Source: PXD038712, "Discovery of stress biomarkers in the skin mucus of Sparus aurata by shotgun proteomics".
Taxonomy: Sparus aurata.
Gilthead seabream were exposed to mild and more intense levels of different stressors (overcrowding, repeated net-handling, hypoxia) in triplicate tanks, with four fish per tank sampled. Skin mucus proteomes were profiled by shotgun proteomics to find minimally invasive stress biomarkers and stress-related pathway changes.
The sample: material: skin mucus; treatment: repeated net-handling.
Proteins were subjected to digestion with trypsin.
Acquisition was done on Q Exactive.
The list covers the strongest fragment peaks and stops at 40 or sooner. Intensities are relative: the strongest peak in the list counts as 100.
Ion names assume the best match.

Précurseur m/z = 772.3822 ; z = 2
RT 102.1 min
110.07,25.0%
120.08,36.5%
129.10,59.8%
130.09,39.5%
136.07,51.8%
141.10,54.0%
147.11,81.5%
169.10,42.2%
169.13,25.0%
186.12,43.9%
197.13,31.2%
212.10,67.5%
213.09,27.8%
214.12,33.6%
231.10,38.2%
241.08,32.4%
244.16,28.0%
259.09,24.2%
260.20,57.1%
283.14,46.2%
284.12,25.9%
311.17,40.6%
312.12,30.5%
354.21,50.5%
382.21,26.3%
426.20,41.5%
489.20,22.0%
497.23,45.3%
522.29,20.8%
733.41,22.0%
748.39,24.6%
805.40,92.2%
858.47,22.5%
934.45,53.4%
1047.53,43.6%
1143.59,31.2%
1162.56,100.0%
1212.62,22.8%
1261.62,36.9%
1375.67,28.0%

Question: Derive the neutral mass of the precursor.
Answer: Subtract 1.00728 from the m/z and multiply the result by 2: 1542.750 Da.

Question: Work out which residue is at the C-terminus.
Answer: The residue is lysine (K).

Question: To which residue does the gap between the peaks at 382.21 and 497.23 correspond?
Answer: Subtraction gives 115.02, which matches the residue mass of aspartate (D) (115.03).

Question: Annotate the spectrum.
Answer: 120.08 = Imm-F | 129.10 = y1-H2O | 130.09 = y1-NH3 | 141.10 = a2 | 147.11 = y1 | 169.10 = b2 | 186.12 = internal NV-CO | 212.10 = internal PN | 214.12 = internal NV | 260.20 = y2 | 283.14 = b3 | 284.12 = internal EGP | 311.17 = internal PNV | 354.21 = a4 | 382.21 = b4 | 426.20 = internal PNVD | 489.20 = internal PEFD | 497.23 = b5 | 522.29 = y4 | 748.39 = y6 | 805.40 = y7 | 934.45 = y8 | 1047.53 = y9 | 1162.56 = y10 | 1261.62 = y11 | 1375.67 = y12

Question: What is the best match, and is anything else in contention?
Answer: APNVDIEGPEFDIK (high)

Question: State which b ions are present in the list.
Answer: b2, b3, b4 and b5.

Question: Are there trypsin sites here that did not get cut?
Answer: There are none.

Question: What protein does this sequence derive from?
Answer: AHNAK nucleoprotein (AHNAK, A0A671VWS5), residues 2674 to 2687.